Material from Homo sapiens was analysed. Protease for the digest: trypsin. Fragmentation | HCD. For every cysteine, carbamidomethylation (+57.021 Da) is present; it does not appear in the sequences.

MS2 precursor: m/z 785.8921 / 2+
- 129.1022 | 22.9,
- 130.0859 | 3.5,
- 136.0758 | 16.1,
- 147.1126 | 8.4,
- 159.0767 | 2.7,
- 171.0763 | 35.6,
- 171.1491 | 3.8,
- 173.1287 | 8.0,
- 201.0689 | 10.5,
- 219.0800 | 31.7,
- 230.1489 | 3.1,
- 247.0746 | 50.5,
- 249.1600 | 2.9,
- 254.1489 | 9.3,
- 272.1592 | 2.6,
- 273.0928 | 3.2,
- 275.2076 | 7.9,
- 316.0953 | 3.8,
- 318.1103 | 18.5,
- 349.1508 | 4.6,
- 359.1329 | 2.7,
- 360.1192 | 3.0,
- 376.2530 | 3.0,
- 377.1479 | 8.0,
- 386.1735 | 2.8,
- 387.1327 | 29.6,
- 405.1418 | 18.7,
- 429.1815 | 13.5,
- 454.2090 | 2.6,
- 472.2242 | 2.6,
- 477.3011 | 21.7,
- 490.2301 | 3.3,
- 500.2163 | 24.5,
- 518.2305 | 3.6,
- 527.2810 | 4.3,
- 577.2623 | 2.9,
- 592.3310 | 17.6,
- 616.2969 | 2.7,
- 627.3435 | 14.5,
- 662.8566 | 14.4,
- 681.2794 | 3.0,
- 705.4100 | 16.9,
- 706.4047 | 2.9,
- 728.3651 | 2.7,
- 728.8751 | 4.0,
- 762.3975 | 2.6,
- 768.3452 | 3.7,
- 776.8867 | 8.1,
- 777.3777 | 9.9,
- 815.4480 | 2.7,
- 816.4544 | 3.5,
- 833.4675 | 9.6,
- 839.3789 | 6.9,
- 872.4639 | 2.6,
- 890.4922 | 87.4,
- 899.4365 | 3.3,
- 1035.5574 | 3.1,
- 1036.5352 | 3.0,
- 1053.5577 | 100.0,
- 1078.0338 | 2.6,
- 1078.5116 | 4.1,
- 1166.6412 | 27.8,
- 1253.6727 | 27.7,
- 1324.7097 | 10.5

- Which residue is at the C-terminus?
  K (lysine).

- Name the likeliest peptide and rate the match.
  N[+0.9840]MASLYGQLDTTKK (99%)

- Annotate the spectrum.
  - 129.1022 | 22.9 y1-H2O,
- 130.0859 | 3.5 y1-NH3,
- 136.0758 | 16.1 imm(Y),
- 147.1126 | 8.4 y1,
- 159.0767 | 2.7 int(AS),
- 171.0763 | 35.6 ?,
- 171.1491 | 3.8 ?,
- 173.1287 | 8.0 ?,
- 201.0689 | 10.5 ?,
- 219.0800 | 31.7 a2,
- 230.1489 | 3.1 int(TK),
- 247.0746 | 50.5 b2,
- 249.1600 | 2.9 ?,
- 254.1489 | 9.3 int(ASL-H2O),
- 272.1592 | 2.6 int(ASL),
- 273.0928 | 3.2 ?,
- 275.2076 | 7.9 y2,
- 316.0953 | 3.8 ?,
- 318.1103 | 18.5 b3,
- 349.1508 | 4.6 int(YGQ),
- 359.1329 | 2.7 ?,
- 360.1192 | 3.0 ?,
- 376.2530 | 3.0 y3,
- 377.1479 | 8.0 a4,
- 386.1735 | 2.8 ?,
- 387.1327 | 29.6 b4-H2O,
- 405.1418 | 18.7 b4,
- 429.1815 | 13.5 ?,
- 454.2090 | 2.6 ?,
- 472.2242 | 2.6 ?,
- 477.3011 | 21.7 y4,
- 490.2301 | 3.3 a5,
- 500.2163 | 24.5 b5-H2O,
- 518.2305 | 3.6 b5,
- 527.2810 | 4.3 y9++,
- 577.2623 | 2.9 ?,
- 592.3310 | 17.6 y5,
- 616.2969 | 2.7 ?,
- 627.3435 | 14.5 y11++,
- 662.8566 | 14.4 y12++,
- 681.2794 | 3.0 b6,
- 705.4100 | 16.9 y6,
- 706.4047 | 2.9 ?,
- 728.3651 | 2.7 ?,
- 728.8751 | 4.0 ?,
- 762.3975 | 2.6 ?,
- 768.3452 | 3.7 ?,
- 776.8867 | 8.1 p-H2O++,
- 777.3777 | 9.9 p-NH3++,
- 815.4480 | 2.7 y7-H2O,
- 816.4544 | 3.5 y7-NH3,
- 833.4675 | 9.6 y7,
- 839.3789 | 6.9 ?,
- 872.4639 | 2.6 ?,
- 890.4922 | 87.4 y8,
- 899.4365 | 3.3 ?,
- 1035.5574 | 3.1 y9-H2O,
- 1036.5352 | 3.0 y9-NH3,
- 1053.5577 | 100.0 y9,
- 1078.0338 | 2.6 ?,
- 1078.5116 | 4.1 ?,
- 1166.6412 | 27.8 y10,
- 1253.6727 | 27.7 y11,
- 1324.7097 | 10.5 y12

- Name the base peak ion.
  m/z 1053.5577 corresponds to y9, i.e. the last 9 residues (YGQLDTTKK), charge 1+.

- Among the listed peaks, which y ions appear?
  y1, y2, y3, y4, y5, y6, y7, y8, y9, y10, y11 and y12.

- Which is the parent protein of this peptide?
  Netrin-G1 (NTNG1, Q9Y2I2), residues 239 to 252.

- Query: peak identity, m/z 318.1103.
  The identity of the m/z 318.1103 peak is b3: the first 3 residues (NMA), charge 1+.